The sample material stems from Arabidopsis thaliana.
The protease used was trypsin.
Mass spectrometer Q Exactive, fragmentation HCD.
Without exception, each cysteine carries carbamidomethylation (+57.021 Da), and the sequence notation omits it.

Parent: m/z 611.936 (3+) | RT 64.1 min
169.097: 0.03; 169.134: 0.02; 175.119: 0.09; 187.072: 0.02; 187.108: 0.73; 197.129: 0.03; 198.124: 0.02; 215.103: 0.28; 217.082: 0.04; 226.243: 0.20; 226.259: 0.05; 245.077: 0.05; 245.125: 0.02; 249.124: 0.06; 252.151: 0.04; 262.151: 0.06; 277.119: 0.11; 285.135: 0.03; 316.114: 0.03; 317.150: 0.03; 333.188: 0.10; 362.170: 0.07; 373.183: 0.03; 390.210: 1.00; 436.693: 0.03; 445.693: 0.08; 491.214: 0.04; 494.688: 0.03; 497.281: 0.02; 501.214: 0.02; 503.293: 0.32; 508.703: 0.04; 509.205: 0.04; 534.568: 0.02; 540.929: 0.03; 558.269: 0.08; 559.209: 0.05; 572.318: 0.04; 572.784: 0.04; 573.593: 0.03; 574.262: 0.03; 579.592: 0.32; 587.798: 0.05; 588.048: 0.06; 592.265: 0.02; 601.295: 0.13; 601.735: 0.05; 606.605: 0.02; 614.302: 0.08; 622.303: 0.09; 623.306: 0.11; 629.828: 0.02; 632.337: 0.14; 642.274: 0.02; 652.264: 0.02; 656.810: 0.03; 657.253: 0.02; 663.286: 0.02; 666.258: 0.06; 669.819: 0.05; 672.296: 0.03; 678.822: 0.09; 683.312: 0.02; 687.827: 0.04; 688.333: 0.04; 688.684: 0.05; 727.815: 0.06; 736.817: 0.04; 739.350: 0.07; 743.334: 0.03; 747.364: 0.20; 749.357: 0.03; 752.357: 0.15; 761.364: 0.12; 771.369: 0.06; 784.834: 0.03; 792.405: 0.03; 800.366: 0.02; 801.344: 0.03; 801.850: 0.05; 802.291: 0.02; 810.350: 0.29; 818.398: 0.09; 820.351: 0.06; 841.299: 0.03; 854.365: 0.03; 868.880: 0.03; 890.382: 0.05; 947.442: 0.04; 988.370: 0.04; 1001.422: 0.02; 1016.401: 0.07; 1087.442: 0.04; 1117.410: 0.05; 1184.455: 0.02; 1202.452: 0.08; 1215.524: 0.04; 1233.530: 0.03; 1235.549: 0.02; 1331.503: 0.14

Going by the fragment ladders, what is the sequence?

Precursor m/z 611.936, charge 3+, neutral mass 1832.786 Da.

Start at 19.018 (water plus a proton) and follow the y series from the C-terminus:
y1 175.119: +156.101 = R
y2 262.151: +87.032 = S
y3 333.188: +71.037 = A
y4 390.210: +57.022 = G
y5 503.293: +113.083 = L/I
y6 632.337: +129.044 = E
y7 747.364: +115.027 = D
y8 818.398: +71.034 = A
y9 947.442: +129.044 = E
Step from the final y ion to the whole peptide (MH+): 886.35 = unidentified residues

b series read N-terminus first; origin at a proton (1.007):
b2 215.103: +214.096 = tentatively D + V, order unknown
b3 362.170: +147.067 = F
b4 491.214: +129.044 = E
b5 592.265: +101.051 = T
b? 1016.401: +424.136 = unidentified residues
b? 1087.442: +71.041 = A
b? 1202.452: +115.010 = D
b? 1331.503: +129.051 = E

b 592.265 plus y 947.442 differs from the neutral mass plus two protons by 295.09 = unidentified residues

Sequence with mass gaps: (214.096 Da)FET(295.09 Da)EADELGASR. Leu and Ile weigh the same, so both are written L.

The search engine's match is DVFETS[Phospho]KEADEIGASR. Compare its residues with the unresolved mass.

DV weighs 214.095, for the gap of 214.096.
S[Phospho]K weighs 295.093, for the gap of 295.09.
Whole peptide: calculated 1832.783 Da, measured 1832.786.

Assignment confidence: 98%
Fragment assignments:
390.210,y4
187.108,a2
503.293,y5
810.350,y14 2+
215.103,b2
747.364,y7
632.337,y6
1331.503,b11
761.364,y14-H3PO4 2+
623.306,y12-H3PO4 2+
277.119,internal FE
333.188,y3
175.119,y1
818.398,y8
1202.452,b10
362.170,b3
1016.401,b8
249.124,internal FE-CO
262.151,y2
666.258,b11 2+
727.815,y13-H2O 2+
245.077,internal DE
601.735,b10 2+
801.850,y14-H2O 2+ iso1
1087.442,b9
947.442,y9
572.784,y11-H3PO4 2+
252.151,y5 2+
688.333,y13-H3PO4 2+ iso1
217.082,internal DE-CO
509.205,b8 2+ iso1
491.214,b4
687.827,y13-H3PO4 2+
736.817,y13 2+
508.703,b8 2+
573.593,y15 3+
801.344,y14-H2O 2+
373.183,y4-NH3
672.296,y12 2+
1233.530,b11-H3PO4
316.114,internal EAD
187.072,internal AD
663.286,y12-H2O 2+
657.253,b11-H2O 2+
1184.455,b10-H2O
592.265,b5
245.125,y2-NH3